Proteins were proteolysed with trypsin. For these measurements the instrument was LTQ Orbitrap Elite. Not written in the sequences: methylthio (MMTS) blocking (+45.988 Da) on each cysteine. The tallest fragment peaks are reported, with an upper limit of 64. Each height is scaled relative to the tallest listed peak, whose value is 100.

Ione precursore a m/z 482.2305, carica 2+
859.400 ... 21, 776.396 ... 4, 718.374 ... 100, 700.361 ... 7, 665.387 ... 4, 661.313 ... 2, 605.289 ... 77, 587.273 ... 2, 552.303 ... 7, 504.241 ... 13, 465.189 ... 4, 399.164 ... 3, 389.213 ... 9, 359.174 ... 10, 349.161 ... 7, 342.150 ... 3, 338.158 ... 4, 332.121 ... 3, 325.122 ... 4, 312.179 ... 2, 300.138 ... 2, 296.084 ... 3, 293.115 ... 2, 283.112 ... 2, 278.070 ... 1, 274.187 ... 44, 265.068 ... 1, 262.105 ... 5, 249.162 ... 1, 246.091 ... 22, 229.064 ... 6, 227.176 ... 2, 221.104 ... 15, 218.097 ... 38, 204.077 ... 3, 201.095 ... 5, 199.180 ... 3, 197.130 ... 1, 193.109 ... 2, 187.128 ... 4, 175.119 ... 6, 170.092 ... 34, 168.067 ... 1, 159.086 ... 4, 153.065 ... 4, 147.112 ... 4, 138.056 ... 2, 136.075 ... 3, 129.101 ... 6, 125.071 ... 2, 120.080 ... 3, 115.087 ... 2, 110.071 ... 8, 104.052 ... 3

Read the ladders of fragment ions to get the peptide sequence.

The precursor is at m/z 482.2305, its charge is 2+, and its neutral mass is 962.446 Da.

y-ion ladder, read starting at the C-terminus, from H2O plus a proton (19.018):
y1 175.119: +156.101 = R
y2 274.187: +99.068 = V
y3 389.213: +115.026 = D
y4 504.241: +115.028 = D
y5 605.289: +101.048 = T
y6 718.374: +113.085 = L/I
Between the last y ion and the whole peptide (MH+): 245.08 = a gap that could be M + N

b ladder, starting at 1.007 for a proton, read from the N-terminus:
b2 246.091: +245.084 = a gap that could be M + N
b3 359.174: +113.083 = L/I

Together the steps give [245.084]LTDDVR, with each open stretch written as its mass. Mass does not tell L from I, so L stands for either.

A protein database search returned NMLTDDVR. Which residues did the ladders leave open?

245.084 = NM (calculated 245.083)
The peptide's calculated mass is 962.449 Da.

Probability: 99%
Annotation:
- y1, 175.119
- y2, 274.187
- y3, 389.213
- y4, 504.241
- y5, 605.289
- y6, 718.374
- b2, 246.091
- b3, 359.174
- y5-18, 587.273
- y6-18, 700.361
- b2-17, 229.064
- b3-17, 342.150
- a2, 218.097
- M immonium, 104.052